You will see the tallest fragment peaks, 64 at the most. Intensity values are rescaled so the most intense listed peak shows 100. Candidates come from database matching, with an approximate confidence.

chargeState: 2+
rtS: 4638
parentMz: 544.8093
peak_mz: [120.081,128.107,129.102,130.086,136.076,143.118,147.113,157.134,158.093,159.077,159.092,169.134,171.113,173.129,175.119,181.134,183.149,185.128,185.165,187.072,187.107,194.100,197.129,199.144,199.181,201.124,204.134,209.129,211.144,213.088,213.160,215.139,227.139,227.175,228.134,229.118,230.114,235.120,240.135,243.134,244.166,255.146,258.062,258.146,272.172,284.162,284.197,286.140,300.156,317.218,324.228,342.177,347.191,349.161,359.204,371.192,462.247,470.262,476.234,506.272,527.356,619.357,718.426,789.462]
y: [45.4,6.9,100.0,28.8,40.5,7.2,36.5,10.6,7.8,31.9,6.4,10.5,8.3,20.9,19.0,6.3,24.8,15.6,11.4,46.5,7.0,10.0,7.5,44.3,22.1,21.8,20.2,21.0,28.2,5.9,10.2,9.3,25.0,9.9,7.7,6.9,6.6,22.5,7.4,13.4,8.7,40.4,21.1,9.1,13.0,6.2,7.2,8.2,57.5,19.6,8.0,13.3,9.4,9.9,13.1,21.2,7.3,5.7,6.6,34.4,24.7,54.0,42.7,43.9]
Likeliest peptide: DALAVIFSPR [secure]
Chemical formula: C50H81N13O14; Calculated mass: 1087.6026 Da; Bond coverage: 8 of 9; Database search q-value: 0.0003; Residues whose order the peaks leave open: D1-A2
What each peak is: 120.081: imm(F); 158.093: y1-NH3; 159.077: a2; 175.119: y1; 187.072: b2; 255.146: y2-NH3; 272.172: y2; 284.197: LAV internal; 300.156: b3; 342.177: y3-NH3; 359.204: y3; 371.192: b4; 470.262: b5; 506.272: y4; 619.357: y5; 718.426: y6; 789.462: y7

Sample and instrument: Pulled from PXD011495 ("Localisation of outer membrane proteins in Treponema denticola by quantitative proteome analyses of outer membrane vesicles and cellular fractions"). Sample source (organism): Treponema denticola ATCC 35405. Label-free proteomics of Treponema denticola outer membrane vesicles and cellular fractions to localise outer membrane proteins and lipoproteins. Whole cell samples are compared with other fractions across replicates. The sample: strain: ATCC 35405. Digested with trypsin. The measurements used Q Exactive as the mass spectrometer and HCD for fragmentation.